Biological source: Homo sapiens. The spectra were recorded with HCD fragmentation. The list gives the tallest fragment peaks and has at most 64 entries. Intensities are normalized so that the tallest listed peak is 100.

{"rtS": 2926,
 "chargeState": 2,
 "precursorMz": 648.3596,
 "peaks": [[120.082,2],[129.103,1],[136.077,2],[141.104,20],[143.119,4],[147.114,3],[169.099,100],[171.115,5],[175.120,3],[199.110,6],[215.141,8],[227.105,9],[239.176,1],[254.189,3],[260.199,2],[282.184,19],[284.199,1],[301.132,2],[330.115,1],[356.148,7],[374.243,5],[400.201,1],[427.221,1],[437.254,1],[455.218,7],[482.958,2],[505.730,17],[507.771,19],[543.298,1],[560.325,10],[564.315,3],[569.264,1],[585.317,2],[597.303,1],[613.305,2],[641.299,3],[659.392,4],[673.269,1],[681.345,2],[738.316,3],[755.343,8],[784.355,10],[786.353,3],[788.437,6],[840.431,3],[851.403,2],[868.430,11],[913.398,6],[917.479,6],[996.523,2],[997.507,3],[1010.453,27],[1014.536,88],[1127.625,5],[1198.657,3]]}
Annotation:
ion	m/z
b2	169.10
y8	1014.54
a2	141.10
y8++	507.77
b3	282.18
y4	560.33
internal PE	227.11
internal PEEVWN	755.34
internal PEE	356.15
internal PEEV	455.22
y7	917.48
y6	788.44
internal PE-CO	199.11
y9	1127.63
y3	374.24
y5	659.39
y9++	564.32
internal PEEVW	641.30
y10	1198.66
y8-NH3	997.51
a3	254.19
y1	147.11
y2	260.20
y8-H2O	996.52
internal WN	301.13
y1-H2O	129.10
internal VWN	400.20
y4-NH3	543.30
Candidate peptides: {"PAIPEEVWNIK": "near certain"}
Mods: none
Calculated mass: 1294.6921 Da
Mass error: +9.6 ppm
Explained intensity: 74%
Protein match: Serine/threonine-protein kinase B-raf (BRAF, P15056)
Protein's organism: Homo sapiens
Order not shown by the fragments: none